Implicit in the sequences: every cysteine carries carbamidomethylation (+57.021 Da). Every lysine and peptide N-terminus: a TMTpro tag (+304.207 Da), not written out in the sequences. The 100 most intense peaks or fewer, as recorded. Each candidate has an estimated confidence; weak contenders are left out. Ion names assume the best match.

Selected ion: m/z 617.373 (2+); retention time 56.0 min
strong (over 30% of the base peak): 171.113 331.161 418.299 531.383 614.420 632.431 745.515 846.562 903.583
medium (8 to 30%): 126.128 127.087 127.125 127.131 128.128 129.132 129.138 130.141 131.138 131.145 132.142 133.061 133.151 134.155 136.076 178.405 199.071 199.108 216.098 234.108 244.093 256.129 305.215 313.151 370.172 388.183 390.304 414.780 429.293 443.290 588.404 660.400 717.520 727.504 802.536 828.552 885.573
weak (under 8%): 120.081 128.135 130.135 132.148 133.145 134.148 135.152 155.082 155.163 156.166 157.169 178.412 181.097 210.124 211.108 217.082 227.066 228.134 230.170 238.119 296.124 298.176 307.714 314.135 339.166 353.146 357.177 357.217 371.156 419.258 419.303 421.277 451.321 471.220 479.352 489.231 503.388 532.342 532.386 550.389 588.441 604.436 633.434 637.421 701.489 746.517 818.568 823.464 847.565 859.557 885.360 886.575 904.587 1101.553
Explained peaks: 234.108 y2 +TN; 331.161 y3 +P; 388.183 y4 +G; 489.231 y5 +T; 418.299 b1 +I; 531.383 b2 +I; 632.431 b3 +T; 745.515 b4 +L; 846.562 b5 +T; 903.583 b6 +G; 216.098 y2-H2O; 217.082 y2-NH3; 313.151 y3-H2O; 314.135 y3-NH3; 370.172 y4-H2O; 371.156 y4-NH3; 471.220 y5-H2O; 614.420 b3-H2O; 727.504 b4-H2O; 828.552 b5-H2O; 885.573 b6-H2O; 390.304 a1; 503.388 a2; 604.436 a3; 717.520 a4; 818.568 a5; 127.087 internal-GP-CO; 155.082 internal-GP; 171.113 internal-PT-CO; 181.097 internal-PT-H2O; 199.108 internal-PT; 238.119 internal-TGP-H2O; 256.129 internal-TGP; 357.177 internal-TGPT; 305.215 whole tag; 126.128 reporter; 127.125 reporter; 127.131 reporter; 128.128 reporter; 128.135 reporter; 129.132 reporter; 129.138 reporter; 130.135 reporter; 130.141 reporter; 131.138 reporter; 131.145 reporter; 132.142 reporter; 132.148 reporter; 133.145 reporter; 133.151 reporter; 134.148 reporter; 134.155 reporter; 135.152 reporter; 419.303 b1 M+1; 532.386 b2 M+1; 633.434 b3 M+1; 746.517 b4 M+1; 847.565 b5 M+1; 886.575 b6-H2O M+1; 904.587 b6 M+1
Sequences that fit:
1. IITLTGPTN (99%)
Modified residues: only the fixed ones
Calculated mass: 1232.7301 Da
Explained intensity: 79%
Bond coverage: 7 of 8
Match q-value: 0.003
From protein: Poly(rC)-binding protein 1 (PCBP1, Q15365)
Location: 58-66
Taxon: Homo sapiens
Precursor neutral mass: 1232.731 Da
Peptide ends: one end was not made by the enzyme
Stretches of unproven order: T8-N9

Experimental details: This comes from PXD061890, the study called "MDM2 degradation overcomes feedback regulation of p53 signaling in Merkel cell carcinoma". Organism of origin: Homo sapiens. Enzyme used for proteolysis: trypsin. Mass spectrometer: Orbitrap Fusion Lumos. Fragmentation method: HCD.